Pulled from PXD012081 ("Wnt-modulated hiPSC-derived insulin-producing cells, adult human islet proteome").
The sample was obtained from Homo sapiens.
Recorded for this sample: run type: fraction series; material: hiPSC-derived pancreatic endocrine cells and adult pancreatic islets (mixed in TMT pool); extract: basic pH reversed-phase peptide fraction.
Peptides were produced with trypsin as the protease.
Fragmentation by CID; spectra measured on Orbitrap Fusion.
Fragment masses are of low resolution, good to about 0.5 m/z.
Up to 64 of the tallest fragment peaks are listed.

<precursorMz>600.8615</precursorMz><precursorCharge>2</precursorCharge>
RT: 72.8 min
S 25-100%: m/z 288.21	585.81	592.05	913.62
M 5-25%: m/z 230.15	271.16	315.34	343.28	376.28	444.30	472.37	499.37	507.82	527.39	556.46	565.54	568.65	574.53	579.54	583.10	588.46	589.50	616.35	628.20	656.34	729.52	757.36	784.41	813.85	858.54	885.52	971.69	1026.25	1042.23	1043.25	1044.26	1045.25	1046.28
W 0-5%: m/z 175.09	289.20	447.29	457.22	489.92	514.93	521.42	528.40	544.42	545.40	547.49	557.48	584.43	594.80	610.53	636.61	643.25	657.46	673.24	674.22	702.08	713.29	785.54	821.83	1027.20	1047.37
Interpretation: [TMT6plex]-LELAQELR
ID confidence: near certain
Modified residues: a TMT 6/10/11-plex tag on the N-terminus
Precursor error: +0.6 ppm
Protein match: Cullin-7 (CUL7, Q14999)
Location: 766-773
Organism: Homo sapiens
Measured neutral mass: 1199.708 Da
Order not shown by the fragments: none
Peak annotations: b6 913.62, y2 288.21, precursor-H2O^2+ 592.05, b5 784.41, y7 858.54, b4 656.34, b2 472.37, y6 729.52, a6 885.52, b1 343.28, y4-H2O 527.39, y5 616.35, y2-NH3 271.16, a2 444.30, a1 315.34, y1 175.09, b4 isotope 657.46, b5 isotope 785.54